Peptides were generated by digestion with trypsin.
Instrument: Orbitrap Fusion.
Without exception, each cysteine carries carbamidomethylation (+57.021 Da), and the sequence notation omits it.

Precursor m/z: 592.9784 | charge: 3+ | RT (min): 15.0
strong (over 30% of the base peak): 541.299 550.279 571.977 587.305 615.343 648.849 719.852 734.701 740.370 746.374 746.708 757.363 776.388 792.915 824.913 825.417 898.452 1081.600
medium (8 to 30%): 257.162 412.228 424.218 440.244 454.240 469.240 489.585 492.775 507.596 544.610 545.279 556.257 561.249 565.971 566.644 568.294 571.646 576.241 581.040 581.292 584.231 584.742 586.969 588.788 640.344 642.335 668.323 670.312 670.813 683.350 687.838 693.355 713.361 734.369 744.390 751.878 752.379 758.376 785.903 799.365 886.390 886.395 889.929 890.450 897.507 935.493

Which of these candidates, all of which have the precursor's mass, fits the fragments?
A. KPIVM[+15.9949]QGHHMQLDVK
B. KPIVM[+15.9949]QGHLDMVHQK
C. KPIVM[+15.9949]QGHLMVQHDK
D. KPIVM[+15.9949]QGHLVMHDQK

B

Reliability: 99%
Explained peaks:
ion	m/z
y2-H2O	257.162
y3	412.228
b8(2+)	454.240
y14(3+)	550.279
b10(2+)	568.294
prec-CH4SO(3+)	571.646
prec-CH4SO(3+)+i	571.977
prec-H2O(3+)	586.969
prec-NH3(3+)	587.305
y5	642.335
y11(2+)	670.312
y11(2+)+i	670.813
b12(2+)	683.350
y12(2+)	719.852
y13-CH4SO(2+)	744.390
b13(2+)	751.878
b13(2+)+i	752.379
y6	757.363
y13(2+)	776.388
y14-CH4SO(2+)	792.915
y14(2+)	824.913
y14(2+)+i	825.417
b8-NH3	890.450